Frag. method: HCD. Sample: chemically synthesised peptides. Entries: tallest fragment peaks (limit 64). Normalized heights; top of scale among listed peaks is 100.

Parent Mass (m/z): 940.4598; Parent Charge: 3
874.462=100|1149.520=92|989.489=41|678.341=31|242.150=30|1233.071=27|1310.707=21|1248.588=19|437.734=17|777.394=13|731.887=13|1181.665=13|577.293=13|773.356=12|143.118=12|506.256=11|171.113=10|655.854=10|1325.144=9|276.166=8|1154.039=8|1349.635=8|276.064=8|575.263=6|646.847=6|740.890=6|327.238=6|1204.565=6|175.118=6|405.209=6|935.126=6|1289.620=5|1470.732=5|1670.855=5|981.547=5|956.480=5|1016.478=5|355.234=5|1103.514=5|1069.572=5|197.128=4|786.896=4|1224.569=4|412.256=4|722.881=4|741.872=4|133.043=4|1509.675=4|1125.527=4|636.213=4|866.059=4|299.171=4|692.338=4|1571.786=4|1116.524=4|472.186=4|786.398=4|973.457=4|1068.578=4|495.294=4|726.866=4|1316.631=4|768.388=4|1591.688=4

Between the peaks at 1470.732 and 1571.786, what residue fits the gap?
The separation is 101.054, consistent with threonine (T) at residue mass 101.048.

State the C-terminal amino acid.
R = arginine.

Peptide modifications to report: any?
Yes, it is modified: carbamidomethylation on C15 and carbamidomethylation on C18.

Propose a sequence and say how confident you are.
1) AVALGTGPRGTSLEC[+57.0215]TVC[+57.0215]DPVTATETR, almost certain, 99%

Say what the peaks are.
133.043 [immonium C(cam)]; 143.118 [a2]; 171.113 [b2]; 175.118 [y1]; 197.128 [internal PV]; 242.150 [b3]; 276.064 [internal C[+57.0215]D]; 276.166 [y2]; 327.238 [a4]; 355.234 [b4]; 405.209 [y3]; 412.256 [b5]; 437.734 [y8(2+)]; 472.186 [internal VC[+57.0215]DP]; 495.294 [b6-H2O]; 506.256 [y4]; 575.263 [y10(2+)]; 577.293 [y5]; 646.847 [b14-H2O(2+)]; 655.854 [b14(2+)]; 678.341 [y6]; 726.866 [b15-H2O(2+)]; 777.394 [b16-H2O(2+)]; 786.398 [b16(2+)]; 786.896 [b16(2+) isotope]; 874.462 [y8]; 973.457 [b19(2+)]; 981.547 [b11]; 989.489 [y9]; 1068.578 [b12]; 1069.572 [b12 isotope]; 1116.524 [y20-H2O(2+)]; 1125.527 [y20(2+)]; 1149.520 [y10]; 1154.039 [y21(2+)]; 1181.665 [b13]; 1204.565 [y22(2+)]; 1224.569 [y23-NH3(2+)]; 1233.071 [y23(2+)]; 1248.588 [y11]; 1289.620 [y24(2+)]; 1310.707 [b14]; 1316.631 [y25-NH3(2+)]; 1325.144 [y25(2+)]; 1349.635 [y12]; 1470.732 [b15]; 1509.675 [y13]; 1571.786 [b16]; 1670.855 [b17]

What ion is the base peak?
The peak at m/z 874.462 is assigned to y8, which represents the last 8 residues (PVTATETR), charge 1+.

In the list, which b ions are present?
b2, b3, b4, b5, b11, b12, b13, b14, b15, b16, b17 and b19.